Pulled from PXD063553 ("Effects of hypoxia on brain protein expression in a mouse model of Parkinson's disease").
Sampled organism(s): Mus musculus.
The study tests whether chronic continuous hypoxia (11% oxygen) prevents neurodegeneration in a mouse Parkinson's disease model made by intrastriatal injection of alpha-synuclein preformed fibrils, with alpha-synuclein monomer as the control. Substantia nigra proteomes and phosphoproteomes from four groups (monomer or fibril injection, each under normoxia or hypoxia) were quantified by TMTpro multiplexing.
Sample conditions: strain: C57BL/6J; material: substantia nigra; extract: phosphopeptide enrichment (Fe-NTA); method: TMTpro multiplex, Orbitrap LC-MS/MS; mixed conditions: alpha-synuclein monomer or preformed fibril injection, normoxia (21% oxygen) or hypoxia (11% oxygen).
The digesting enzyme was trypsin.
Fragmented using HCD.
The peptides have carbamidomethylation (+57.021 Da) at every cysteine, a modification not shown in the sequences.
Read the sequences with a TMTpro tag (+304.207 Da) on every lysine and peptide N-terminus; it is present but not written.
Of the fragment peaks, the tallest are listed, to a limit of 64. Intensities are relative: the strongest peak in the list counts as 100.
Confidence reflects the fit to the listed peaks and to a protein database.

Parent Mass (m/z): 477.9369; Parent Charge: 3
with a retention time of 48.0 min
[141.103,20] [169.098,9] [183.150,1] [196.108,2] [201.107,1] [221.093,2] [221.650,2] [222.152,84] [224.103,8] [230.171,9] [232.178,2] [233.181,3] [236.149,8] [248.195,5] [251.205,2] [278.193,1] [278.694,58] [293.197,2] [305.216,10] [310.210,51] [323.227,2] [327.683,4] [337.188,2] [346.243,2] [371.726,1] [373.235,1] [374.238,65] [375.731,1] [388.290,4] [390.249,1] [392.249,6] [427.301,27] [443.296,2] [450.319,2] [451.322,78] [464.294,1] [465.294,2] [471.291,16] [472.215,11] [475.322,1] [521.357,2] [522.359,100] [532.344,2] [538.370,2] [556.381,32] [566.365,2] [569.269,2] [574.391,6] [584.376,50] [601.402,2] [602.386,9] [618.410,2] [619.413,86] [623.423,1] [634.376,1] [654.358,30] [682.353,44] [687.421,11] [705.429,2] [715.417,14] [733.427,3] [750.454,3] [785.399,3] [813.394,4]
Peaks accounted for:
int PA-CO: 141.103
int PA: 169.098
tag ion: 305.216
y3 2+: 310.210
y4 2+: 375.731
y1: 451.322
b2-H3PO4: 471.291
b1: 472.215
y2: 522.359
b2: 569.269
b3-H3PO4: 584.376
y3-H2O: 601.402
y3-NH3: 602.386
y3: 619.413
a3: 654.358
b3: 682.353
b4-H3PO4: 715.417
y4-NH3: 733.427
y4: 750.454
a4: 785.399
b4: 813.394
Ranked matches: {"S(ph)PLMPAK": "very strong"}
PTMs: phosphorylation on S1
Elemental formula: C49[13C]14H109N10[15N]4O18PS
Mass error: +2.4 ppm
Explained intensity: 59%
Bond coverage: 6 of 6
Protein match: Myelin-associated oligodendrocyte basic protein (Mobp, Q9D2P8)
Location: 98-104
Organism: Mus musculus
Observed mass: 1430.789 Da